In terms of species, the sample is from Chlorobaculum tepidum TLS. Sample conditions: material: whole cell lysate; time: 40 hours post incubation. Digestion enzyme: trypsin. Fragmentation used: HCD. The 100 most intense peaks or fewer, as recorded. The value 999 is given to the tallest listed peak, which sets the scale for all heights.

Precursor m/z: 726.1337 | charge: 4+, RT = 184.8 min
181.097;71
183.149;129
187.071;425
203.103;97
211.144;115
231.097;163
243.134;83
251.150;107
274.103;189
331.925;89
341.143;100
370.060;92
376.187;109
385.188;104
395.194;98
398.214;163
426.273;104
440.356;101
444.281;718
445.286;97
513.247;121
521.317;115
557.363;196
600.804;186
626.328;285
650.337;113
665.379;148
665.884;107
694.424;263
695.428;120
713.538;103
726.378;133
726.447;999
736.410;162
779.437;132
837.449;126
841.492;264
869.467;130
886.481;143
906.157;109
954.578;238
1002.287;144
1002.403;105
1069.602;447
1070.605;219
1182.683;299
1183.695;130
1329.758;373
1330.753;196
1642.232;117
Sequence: ADSPGRPLQYGTTEVFLDLFHLPSLK
Estimated confidence: probable, 90%
Calculated mass: 2900.5072 Da | Mass error: -0.5 ppm | Bonds covered: 11 of 25 | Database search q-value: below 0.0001 | Protein match: Segregation and condensation protein B (scpB, Q8KF54) | Protein positions: 141-166 | Protein's organism: Chlorobaculum tepidum | Measured neutral mass: 2900.506 Da | Residues the ladder does not order: A1-D2, P4-T13, E14-V15, P23-K26
What each peak is:
y4 444.281
y5 557.363
y6 694.424
y7 841.492
y8 954.578
y9 1069.602
y10 1182.683
y11 1329.758
y11^2+ 665.379
y13^2+ 779.437
b2 187.071
b3 274.103
y4-H2O 426.273
int(PL-CO) 183.149
int(TT) 203.103
int(PL) 211.144
int(TE) 231.097
int(HL) 251.150
int(EVF) 376.187
int(SPGR) 398.214
int(DLFH) 513.247
int(PGRPL) 521.317
y4 M+1 445.286
y11^2+ M+1 665.884
y6 M+1 695.428
y9 M+1 1070.605
y10 M+1 1183.695
y11 M+1 1330.753